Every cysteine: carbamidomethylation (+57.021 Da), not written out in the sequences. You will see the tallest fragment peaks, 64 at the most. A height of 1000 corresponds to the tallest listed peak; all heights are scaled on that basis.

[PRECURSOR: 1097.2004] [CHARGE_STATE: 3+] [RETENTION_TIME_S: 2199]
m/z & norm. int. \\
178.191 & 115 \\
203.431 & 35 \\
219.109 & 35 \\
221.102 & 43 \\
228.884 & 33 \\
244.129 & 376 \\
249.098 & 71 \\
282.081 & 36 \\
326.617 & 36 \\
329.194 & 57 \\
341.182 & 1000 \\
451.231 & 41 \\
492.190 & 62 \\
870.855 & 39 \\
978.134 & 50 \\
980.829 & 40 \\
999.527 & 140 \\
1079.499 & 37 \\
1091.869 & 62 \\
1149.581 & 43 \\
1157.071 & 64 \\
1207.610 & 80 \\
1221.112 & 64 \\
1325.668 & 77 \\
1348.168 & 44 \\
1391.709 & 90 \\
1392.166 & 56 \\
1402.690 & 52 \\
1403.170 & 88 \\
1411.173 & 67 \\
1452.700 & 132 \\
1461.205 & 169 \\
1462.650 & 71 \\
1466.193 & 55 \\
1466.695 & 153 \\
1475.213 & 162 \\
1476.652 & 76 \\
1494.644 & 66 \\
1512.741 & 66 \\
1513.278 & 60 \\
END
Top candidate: QHQDMPAPRPPGPRPAPPQQEGPPEQQPPQ - 60%; or none of these - 40%
Measured neutral mass: 3288.579 Da
Fragment ions:
341.182: y3
244.129: y2
1475.213: b27++
1466.695: b27-NH3++
1325.668: y25++
249.098: b2-NH3
1411.173: b26++
1512.741: y28++
1157.071: b21++
1466.193: b27-H2O++
451.231: y4-H2O

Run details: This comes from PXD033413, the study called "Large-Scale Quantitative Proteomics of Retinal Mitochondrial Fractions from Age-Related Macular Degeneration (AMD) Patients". The sample was taken from Homo sapiens. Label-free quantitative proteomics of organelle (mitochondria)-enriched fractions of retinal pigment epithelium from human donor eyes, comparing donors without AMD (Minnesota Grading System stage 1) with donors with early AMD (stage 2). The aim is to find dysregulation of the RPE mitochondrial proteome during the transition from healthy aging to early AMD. Cleavage enzyme: trypsin. These spectra were measured on Orbitrap Fusion Lumos.